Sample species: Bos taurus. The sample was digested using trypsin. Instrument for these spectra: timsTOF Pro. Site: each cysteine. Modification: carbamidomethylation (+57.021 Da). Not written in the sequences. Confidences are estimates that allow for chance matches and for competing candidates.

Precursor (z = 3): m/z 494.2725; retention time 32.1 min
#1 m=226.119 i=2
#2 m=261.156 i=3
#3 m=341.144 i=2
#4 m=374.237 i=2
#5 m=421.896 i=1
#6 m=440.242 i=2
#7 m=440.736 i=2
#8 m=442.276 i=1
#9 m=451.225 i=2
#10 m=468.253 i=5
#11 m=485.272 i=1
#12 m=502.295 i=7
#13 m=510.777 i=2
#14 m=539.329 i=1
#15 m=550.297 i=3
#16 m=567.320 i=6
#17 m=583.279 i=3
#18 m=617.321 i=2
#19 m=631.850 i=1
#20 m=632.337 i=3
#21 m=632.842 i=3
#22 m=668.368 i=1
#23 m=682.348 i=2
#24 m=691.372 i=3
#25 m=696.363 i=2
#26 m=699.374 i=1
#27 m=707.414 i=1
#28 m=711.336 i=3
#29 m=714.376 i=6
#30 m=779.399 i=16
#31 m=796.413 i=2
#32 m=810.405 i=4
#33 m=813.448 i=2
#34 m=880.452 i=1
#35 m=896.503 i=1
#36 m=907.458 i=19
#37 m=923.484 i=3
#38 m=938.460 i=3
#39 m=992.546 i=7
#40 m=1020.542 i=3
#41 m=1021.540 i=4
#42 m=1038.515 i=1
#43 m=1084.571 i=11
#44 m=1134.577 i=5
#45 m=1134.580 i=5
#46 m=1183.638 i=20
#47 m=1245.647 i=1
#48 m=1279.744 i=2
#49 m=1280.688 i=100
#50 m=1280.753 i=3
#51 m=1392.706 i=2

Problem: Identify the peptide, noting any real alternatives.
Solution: VTPVDRVPDQLNK
Confidence: secure, 99%
Could also be: none close

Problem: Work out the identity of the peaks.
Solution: y2 at 261.156, int. PDQ at 341.144, y3 at 374.237, int. PVDR at 468.253, y8^2 at 485.272, y4 at 502.295, int. PVDRV at 567.320, y5 at 617.321, y11-H2O^2 at 631.850, y11-NH3^2 at 632.337, y11-NH3^2 iso1 at 632.842, b6 at 668.368, y12^2 at 691.372, y6-H2O at 696.363, y6 at 714.376, y7-NH3 at 796.413, y7 at 813.448, y9 at 1084.571, y10 at 1183.638, y11 at 1280.688

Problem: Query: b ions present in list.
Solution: b6.

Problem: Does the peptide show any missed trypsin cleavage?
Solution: Yes, 1; the enzyme did not cut after R6.

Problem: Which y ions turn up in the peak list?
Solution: y2, y3, y4, y5, y6, y7, y8, y9, y10, y11 and y12.

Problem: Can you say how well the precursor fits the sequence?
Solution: The error is -6.0 ppm relative to the theoretical m/z of 494.2755.